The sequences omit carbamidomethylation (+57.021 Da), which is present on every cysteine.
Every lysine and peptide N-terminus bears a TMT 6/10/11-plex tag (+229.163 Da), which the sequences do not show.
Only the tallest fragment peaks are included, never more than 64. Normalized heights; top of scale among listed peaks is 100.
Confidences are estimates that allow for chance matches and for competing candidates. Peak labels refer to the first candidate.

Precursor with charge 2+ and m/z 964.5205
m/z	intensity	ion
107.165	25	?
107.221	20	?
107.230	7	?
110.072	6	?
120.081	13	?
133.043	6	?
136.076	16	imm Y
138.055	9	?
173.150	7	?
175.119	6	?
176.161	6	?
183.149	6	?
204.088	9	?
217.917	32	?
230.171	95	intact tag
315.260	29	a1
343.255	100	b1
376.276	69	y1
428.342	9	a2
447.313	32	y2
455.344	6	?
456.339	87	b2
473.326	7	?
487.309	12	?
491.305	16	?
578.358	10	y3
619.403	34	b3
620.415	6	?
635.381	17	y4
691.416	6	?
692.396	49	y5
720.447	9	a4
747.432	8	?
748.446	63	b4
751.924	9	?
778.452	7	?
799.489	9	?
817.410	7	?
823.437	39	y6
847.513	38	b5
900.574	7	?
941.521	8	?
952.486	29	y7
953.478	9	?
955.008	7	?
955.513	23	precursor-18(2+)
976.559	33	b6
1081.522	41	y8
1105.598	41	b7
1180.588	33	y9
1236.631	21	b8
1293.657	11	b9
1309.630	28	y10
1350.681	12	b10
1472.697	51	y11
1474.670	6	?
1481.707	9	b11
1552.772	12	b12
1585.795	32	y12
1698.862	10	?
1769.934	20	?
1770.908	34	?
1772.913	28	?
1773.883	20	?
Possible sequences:
* LIYEVEEMGGMAK (0.99)
PTMs: only the fixed ones
Formula: C80[13C]8H144N16[15N]2O25S2
Backbone bonds with an ion: 12 of 12
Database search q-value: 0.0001
Protein match: Methylmalonyl-CoA mutase, mitochondrial (Mmut, D3ZKG1)
Protein positions: 528-540
Protein's organism: Rattus norvegicus
Observed mass: 1927.026 Da
Order not shown by the fragments: none

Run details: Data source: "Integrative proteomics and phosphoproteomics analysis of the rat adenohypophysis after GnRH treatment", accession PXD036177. The sample is from Rattus norvegicus. The sample: material: adenohypophysis; multiplexed conditions: negative control and GnRH (gonadorelin) treated. Proteolysis: trypsin. Instrument: Q Exactive HF (fragmentation by HCD).